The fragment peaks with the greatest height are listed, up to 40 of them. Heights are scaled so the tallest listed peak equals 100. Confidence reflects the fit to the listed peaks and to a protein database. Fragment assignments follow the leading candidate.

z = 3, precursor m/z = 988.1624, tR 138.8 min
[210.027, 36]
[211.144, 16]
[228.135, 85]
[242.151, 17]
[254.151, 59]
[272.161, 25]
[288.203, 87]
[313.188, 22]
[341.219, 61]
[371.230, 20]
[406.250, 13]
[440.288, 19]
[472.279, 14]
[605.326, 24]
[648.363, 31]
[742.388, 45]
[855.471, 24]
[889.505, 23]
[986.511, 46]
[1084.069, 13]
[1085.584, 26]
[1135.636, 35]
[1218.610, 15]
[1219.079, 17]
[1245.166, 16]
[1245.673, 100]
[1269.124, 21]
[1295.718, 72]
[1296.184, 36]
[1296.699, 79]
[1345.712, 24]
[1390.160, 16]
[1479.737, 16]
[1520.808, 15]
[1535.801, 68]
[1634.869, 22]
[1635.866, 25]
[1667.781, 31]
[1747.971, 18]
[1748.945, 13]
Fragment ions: 288.203: y2 +LR, 605.326: y5 +TTD, 742.388: y6 +H, 855.471: y7 +L, 986.511: y8 +M, 1085.584: y9 +V, 1295.718: y11 +PL, 648.363: y11^2, 1269.124: y23^2, 313.188: b4, 1667.781: b17, 242.151: LAG internal, 254.151: GLT-H2O internal, 272.161: GLT internal
First choice: ALAGLTGLDTHQADDGMPLVMLHTTDLR (high)
PTMs: none
Chemical formula: C126H208N36O42S2
Calculated mass: 2961.4688 Da
Cleavages seen: 9 of 27
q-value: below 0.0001
Observed mass: 2961.465 Da
Order not shown by the fragments: A1-G4, T6-M17, P18-L19, T24-D26, L27-R28

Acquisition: Sample species: Staphylococcus aureus. Cytoplasmic protein extracts from cells grown 6 h, trypsin digestion, label-free spectral count nanoLC-MS/MS (TripleTOF 5600 or Q Exactive), in triplicate. The sample: material: cytoplasmic proteins; method: label-free nanoLC-MS/MS. Protease used: trypsin.